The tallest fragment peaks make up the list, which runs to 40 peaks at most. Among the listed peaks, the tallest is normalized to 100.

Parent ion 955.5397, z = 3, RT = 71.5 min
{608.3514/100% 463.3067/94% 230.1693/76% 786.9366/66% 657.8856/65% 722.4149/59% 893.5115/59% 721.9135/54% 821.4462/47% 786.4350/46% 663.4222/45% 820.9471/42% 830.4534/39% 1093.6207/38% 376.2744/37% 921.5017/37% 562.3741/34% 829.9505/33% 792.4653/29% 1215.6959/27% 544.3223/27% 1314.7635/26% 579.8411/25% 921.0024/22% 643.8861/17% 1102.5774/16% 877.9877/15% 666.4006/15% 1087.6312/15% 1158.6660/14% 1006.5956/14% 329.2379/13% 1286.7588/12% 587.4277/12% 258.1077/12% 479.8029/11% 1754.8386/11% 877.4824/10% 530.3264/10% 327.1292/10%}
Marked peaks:
  376.2744 y(1)
  463.3067 y(2)
  562.3741 y(3)
  663.4222 y(4)
  792.4653 y(5)
  893.5115 y(6)
  1006.5956 y(7)
  1093.6207 y(8)
  587.4277 b(1)
  479.8029 b(4)++
  1087.6312 b(5)
  544.3223 b(5)++
  1158.6660 b(6)
  579.8411 b(6)++
  1215.6959 b(7)
  608.3514 b(7)++
  1314.7635 b(8)
  657.8856 b(8)++
  721.9135 b(9)++
  786.4350 b(10)++
  829.9505 b(11)++
  820.9471 b(11)-H2O++
  821.4462 b(11)-NH3++
  877.4824 b(12)-H2O++
  877.9877 b(12)-NH3++
  921.0024 b(13)-H2O++
  921.5017 b(13)-NH3++
  258.1077 int(QE)
  230.1693 intact tag
  722.4149 b(9)++ isotope
  786.9366 b(10)++ isotope
  830.4534 b(11)++ isotope
Candidate: [+229.1629]-K[+229.1629]LEEEAGVQESLSLTETVSK[+229.1629]
ID confidence: secure, 99%
PTMs: a TMT 6/10/11-plex tag on the N-terminus, a TMT 6/10/11-plex tag on K1 and a TMT 6/10/11-plex tag on K20
Elemental formula: C116[13C]12H217N26[15N]3O43
Explained intensity: 92%
Bond coverage: 17 of 19
Protein match: Actin-histidine N-methyltransferase (Setd3, Q91WC0)
Residues: 525-544
Organism: Mus musculus
Measured neutral mass: 2863.597 Da
Order taken from the database: L2-E4

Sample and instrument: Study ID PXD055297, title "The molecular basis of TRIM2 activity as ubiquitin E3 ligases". The study's record names Homo sapiens and Mus musculus. Recorded for this sample: method: TMT isobaric labelling, high pH reversed-phase fractionation, nanoLC-MS/MS DDA; fraction: fraction 11. Digestion: trypsin. Tandem mass spectra were obtained by HCD.